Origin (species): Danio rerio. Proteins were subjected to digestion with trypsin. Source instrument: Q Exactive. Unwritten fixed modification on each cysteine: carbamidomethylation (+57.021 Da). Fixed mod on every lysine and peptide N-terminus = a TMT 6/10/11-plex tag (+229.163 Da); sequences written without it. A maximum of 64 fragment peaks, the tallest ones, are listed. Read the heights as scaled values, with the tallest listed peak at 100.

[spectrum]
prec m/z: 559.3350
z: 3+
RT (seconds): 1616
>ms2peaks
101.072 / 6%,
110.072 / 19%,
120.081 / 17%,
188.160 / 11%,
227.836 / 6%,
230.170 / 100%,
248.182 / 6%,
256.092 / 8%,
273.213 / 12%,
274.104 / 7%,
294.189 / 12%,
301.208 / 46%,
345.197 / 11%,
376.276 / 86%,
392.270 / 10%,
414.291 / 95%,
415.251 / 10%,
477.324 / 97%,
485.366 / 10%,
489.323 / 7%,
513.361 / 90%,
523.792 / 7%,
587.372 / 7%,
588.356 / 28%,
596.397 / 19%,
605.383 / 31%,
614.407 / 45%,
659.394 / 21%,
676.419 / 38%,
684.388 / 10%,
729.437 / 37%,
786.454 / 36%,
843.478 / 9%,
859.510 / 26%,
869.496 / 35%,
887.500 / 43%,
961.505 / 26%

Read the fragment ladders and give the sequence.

The precursor ion (m/z 559.3350, charge 3+) has a neutral mass of 1674.983 Da.

y fragments, read from the C-terminus, starting with one water and one proton (19.018):
y1 376.276: +357.258 = K(+229.16)
y2 477.324: +101.048 = T
y3 605.383: +128.059 = Q
y4 676.419: +71.036 = A
Whole peptide (MH+) minus the last y ion: 999.57 = residues not identified by this step

For the b series, read from the N-terminus and start from a proton (1.007):
b1 301.208: +300.201 = A with the terminal +229.16
b2 414.291: +113.083 = L/I
b3 513.361: +99.070 = V
b4 614.407: +101.046 = T
b5 729.437: +115.030 = tentatively D
b6 786.454: +57.017 = G
b7 887.500: +101.046 = T

From b 887.500, y 676.419 and the neutral mass: 113.08 = L/I

The steps fix ALVT[115.030]GTLAQTK, where a mass stands for residues that they leave open. L = Leu or Ile.

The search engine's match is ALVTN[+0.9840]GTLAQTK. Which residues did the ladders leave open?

- N[+0.9840]: calculated 115.027, observed 115.030
Total: 1674.992 Da calculated, 1674.983 Da from the precursor.

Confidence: 99%
Assignments:
101.072 → Imm-Q
230.170 → whole tag
256.092 → int(TN[+0.9840]G-18)
273.213 → a1
274.104 → int(TN[+0.9840]G)
294.189 → y3-18^2
301.208 → b1
376.276 → y1
414.291 → b2
477.324 → y2
485.366 → a3
513.361 → b3
587.372 → y3-18
588.356 → y3-17
596.397 → b4-18
605.383 → y3
614.407 → b4
659.394 → y4-17
676.419 → y4
729.437 → b5
786.454 → b6
859.510 → a7
869.496 → b7-18
887.500 → b7